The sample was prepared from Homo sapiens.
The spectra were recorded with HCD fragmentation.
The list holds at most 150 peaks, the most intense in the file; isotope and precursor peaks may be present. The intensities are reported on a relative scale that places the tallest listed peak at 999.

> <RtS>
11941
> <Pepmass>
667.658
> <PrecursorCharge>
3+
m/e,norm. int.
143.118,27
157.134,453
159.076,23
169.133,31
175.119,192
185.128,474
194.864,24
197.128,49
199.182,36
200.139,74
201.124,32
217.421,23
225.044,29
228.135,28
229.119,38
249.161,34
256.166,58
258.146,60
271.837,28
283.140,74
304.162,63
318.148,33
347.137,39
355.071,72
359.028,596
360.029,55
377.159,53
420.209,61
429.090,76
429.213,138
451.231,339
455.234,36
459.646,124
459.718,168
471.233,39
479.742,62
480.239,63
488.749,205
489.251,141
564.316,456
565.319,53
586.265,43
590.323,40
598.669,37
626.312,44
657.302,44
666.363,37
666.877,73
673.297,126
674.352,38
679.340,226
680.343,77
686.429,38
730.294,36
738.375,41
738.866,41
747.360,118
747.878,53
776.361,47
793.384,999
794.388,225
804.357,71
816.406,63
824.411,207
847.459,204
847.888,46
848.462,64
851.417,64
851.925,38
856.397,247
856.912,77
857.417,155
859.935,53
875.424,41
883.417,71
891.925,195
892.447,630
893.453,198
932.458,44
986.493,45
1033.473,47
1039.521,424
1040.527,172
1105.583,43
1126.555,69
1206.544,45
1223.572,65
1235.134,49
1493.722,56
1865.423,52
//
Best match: (ac)-SKAMGIMNSFVNDIFER 98%
PTMs: acetylation on the N-terminus
Elemental formula: C87H137N23O27S2
Calculated monoisotopic mass: 1999.9496 Da
Matched intensity: 41%
Interpreted peaks: y1 at 175.12 | b2 at 258.15 | y2 at 304.16 | y3 at 451.23 | y4 at 564.32 | y4 iso1 at 565.32 | y5 at 679.34 | y5 iso1 at 680.34 | y6-NH3 at 776.36 | y6 at 793.38 | y6 iso1 at 794.39 | y7 at 892.45 | y7 iso1 at 893.45 | y8 at 1039.52 | y8 iso1 at 1040.53 | y9 at 1126.56 | y10-NH3 at 1223.57